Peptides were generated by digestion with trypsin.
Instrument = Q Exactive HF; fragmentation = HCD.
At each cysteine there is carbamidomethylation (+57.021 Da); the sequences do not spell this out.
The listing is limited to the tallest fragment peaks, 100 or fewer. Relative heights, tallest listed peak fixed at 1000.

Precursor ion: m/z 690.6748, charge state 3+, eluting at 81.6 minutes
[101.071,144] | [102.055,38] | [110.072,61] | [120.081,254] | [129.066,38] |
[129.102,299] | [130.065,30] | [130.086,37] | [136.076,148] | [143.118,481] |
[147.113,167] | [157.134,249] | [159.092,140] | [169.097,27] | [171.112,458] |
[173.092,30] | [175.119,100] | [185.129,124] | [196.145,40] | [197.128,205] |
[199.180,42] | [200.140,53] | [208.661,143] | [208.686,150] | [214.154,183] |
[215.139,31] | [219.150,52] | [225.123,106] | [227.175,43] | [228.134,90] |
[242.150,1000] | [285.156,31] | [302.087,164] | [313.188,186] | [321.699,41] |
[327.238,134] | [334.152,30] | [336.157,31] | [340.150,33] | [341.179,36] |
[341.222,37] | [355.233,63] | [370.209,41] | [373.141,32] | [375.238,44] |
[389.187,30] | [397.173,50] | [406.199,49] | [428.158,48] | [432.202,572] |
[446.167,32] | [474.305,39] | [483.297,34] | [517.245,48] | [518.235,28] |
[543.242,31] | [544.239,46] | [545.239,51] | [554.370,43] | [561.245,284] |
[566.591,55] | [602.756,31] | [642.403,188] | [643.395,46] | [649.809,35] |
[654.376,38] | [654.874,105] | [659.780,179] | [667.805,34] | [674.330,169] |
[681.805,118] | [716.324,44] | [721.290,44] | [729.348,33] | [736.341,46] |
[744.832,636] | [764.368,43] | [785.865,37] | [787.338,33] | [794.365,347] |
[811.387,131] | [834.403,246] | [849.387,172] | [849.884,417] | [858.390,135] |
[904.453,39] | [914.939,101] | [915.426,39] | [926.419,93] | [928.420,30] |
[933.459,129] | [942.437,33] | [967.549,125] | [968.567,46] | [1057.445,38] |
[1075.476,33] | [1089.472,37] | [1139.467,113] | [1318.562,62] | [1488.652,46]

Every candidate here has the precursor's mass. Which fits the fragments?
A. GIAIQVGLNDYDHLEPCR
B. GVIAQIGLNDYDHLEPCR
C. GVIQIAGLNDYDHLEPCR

The answer is A.

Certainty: 0.99
Marked peaks:
imm. Q	101.071
imm. E	102.055
imm. H	110.072
imm. Y	136.076
a2	143.118
int(IA-CO)	157.134
b2	171.112
y1	175.119
int(IA)	185.129
int(QV-CO)	200.140
a3	214.154
int(QV)	228.134
b3	242.150
int(QVG)	285.156
int(AIQ)	313.188
a4	327.238
b4	355.233
y6++	406.199
y3	432.202
b5	483.297
y4-H2O	543.242
y8++	545.239
y4	561.245
y9++	602.756
y10++	659.780
y5	674.330
y11++	716.324
y12++	744.832
y13-NH3++	785.865
y13++	794.365
y6	811.387
y14-H2O++	849.387
y14-NH3++	849.884
y14++	858.390
y15++	914.939
y7	926.419
y8	1089.472
y10	1318.562
y12	1488.652